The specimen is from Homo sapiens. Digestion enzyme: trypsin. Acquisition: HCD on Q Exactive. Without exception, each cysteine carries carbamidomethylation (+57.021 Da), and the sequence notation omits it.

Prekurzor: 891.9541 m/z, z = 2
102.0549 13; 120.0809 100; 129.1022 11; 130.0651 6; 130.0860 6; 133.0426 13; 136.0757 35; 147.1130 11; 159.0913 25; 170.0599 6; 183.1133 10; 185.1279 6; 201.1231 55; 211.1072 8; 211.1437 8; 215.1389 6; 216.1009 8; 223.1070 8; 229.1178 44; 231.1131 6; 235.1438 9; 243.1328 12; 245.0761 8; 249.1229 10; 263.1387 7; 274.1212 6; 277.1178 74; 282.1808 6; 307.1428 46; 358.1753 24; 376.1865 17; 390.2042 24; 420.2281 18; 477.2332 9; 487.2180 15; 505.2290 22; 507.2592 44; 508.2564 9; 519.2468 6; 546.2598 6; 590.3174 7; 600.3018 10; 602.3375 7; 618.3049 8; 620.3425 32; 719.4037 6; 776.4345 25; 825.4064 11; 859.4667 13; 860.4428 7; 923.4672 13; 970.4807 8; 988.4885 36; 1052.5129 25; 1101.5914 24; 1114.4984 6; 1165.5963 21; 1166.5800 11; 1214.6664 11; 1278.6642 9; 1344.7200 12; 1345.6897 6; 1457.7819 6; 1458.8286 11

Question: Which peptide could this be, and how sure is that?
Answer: EVFELLEM(+15.99)GVLSLCK
Estimated confidence: 0.99

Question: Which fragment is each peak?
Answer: {"a(1)": 102.0549, "immonium F": 120.0809, "y(1)-H2O": 129.1022, "y(1)-NH3": 130.0860, "immonium C(cam)": 133.0426, "y(1)": 147.1130, "a(2)": 201.1231, "b(2)-H2O": 211.1072, "internal EL-CO": 215.1389, "b(2)": 229.1178, "internal EL": 243.1328, "internal FE-CO": 249.1229, "internal LC": 274.1212, "internal FE": 277.1178, "y(2)": 307.1428, "b(3)-H2O": 358.1753, "b(3)": 376.1865, "internal FEL": 390.2042, "y(3)": 420.2281, "a(4)": 477.2332, "b(4)-H2O": 487.2180, "b(4)": 505.2290, "y(4)": 507.2592, "b(5)-H2O": 600.3018, "y(5)-H2O": 602.3375, "y(5)": 620.3425, "y(6)": 719.4037, "y(7)": 776.4345, "y(8)-CH4SO": 859.4667, "b(7)": 860.4428, "y(8)": 923.4672, "y(9)": 1052.5129, "y(10)-CH4SO": 1101.5914, "y(10)": 1165.5963, "y(11)": 1278.6642}

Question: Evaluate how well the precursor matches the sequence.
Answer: That is an error of -0.4 ppm, since the calculated m/z is 891.9544.

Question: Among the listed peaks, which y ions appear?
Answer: y1, y2, y3, y4, y5, y6, y7, y8, y9, y10 and y11.

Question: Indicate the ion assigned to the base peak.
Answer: At m/z 120.0809: immonium F, corresponding to the immonium ion of phenylalanine.

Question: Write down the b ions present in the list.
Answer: b2, b3, b4 and b7.